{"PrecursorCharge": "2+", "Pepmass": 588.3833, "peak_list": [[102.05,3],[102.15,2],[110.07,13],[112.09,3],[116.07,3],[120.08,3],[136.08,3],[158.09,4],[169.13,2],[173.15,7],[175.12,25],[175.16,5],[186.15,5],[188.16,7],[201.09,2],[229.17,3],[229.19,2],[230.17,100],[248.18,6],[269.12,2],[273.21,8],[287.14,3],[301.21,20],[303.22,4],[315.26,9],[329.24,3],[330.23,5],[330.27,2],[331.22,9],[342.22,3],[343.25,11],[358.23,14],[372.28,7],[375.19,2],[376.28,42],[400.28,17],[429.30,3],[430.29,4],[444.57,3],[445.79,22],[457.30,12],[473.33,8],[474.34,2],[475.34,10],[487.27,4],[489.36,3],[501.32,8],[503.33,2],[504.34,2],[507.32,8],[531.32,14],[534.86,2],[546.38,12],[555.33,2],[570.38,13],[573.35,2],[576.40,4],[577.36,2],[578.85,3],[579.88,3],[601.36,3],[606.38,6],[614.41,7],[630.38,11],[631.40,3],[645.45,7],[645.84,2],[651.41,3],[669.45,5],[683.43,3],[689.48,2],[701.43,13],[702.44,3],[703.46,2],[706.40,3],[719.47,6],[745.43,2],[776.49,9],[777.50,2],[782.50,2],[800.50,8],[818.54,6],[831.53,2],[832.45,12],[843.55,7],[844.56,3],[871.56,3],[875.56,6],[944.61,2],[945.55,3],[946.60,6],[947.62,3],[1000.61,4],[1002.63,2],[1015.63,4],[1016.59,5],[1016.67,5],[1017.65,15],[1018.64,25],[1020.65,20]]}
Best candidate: [TMT6plex]-AVMVAVK[TMT6plex]
Reliability: confident, 99%
Next best: none
Modified residues: a TMT 6/10/11-plex tag on the N-terminus and a TMT 6/10/11-plex tag on K7
Calculated mass: 1174.7513 Da
Error: +0.6 ppm
Cleavages seen: 6 of 6
Source protein: Isoleucine--tRNA ligase, cytoplasmic (Iars1, F1LS86)
Species: Rattus norvegicus
Neutral mass: 1174.752 Da
Identified fragments:
- y1 +K[TMT6plex], 376.28
- y2 +V, 475.34
- y3 +A, 546.38
- y4 +V, 645.45
- y5 +M, 776.49
- y6 +V, 875.56
- b1 +[TMT6plex]-A, 301.21
- b2 +V, 400.28
- b3 +M, 531.32
- b4 +V, 630.38
- b5 +A, 701.43
- a1, 273.21
- a2, 372.28
- a3, 503.33
- tag ion, 230.17

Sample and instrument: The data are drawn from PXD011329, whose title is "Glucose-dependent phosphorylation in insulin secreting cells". Sample from Rattus norvegicus. The sample: strain: INS-1E; material: cell lysate; medium: Krebs-Ringer bicarbonate HEPES buffer; multiplexed conditions: high glucose 16.7 mM and low glucose 2.5 mM at 5, 30 and 60 min. For digestion, trypsin was used. The measurements were made on LTQ Orbitrap Elite.